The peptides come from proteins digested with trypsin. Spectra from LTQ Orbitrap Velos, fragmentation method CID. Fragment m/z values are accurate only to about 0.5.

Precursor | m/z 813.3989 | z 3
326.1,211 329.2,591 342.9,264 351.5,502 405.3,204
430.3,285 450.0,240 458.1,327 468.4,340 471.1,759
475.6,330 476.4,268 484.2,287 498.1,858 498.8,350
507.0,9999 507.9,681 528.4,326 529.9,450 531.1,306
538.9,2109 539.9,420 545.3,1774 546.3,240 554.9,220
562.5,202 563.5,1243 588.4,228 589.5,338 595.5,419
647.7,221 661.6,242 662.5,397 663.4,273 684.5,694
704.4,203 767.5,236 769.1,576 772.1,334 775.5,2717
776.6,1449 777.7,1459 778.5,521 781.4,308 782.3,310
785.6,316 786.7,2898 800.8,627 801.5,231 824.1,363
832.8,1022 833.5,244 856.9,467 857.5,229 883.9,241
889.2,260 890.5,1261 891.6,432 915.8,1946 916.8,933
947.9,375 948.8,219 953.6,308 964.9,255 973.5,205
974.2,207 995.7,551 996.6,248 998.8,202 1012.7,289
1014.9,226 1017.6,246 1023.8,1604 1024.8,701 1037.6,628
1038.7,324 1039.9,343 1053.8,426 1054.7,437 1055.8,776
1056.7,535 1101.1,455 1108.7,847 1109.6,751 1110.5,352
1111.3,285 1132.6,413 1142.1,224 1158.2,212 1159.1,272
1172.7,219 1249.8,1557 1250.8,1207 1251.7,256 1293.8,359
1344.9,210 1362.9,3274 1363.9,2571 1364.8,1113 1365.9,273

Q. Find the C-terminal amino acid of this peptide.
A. Arginine [R].

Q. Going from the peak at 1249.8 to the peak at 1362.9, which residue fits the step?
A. The match is leucine or isoleucine (L/I): gap 113.1, residue mass 113.1.

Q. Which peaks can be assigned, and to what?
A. 329.2: b3, 538.9: b9++, 545.3: b5, 546.3: b5 isotope, 662.5: y6, 775.5: y7, 776.6: y7 isotope, 832.8: b14++, 890.5: y8, 891.6: y8 isotope, 1249.8: y11, 1250.8: y11 isotope, 1362.9: y12, 1363.9: y12 isotope

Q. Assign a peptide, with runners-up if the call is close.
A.
  RGDTDRM(+15.99)LDLPVYDLMTSPAR (99%)

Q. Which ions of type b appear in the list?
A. b3, b5, b9 and b14.

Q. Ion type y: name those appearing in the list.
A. y6, y7, y8, y11 and y12.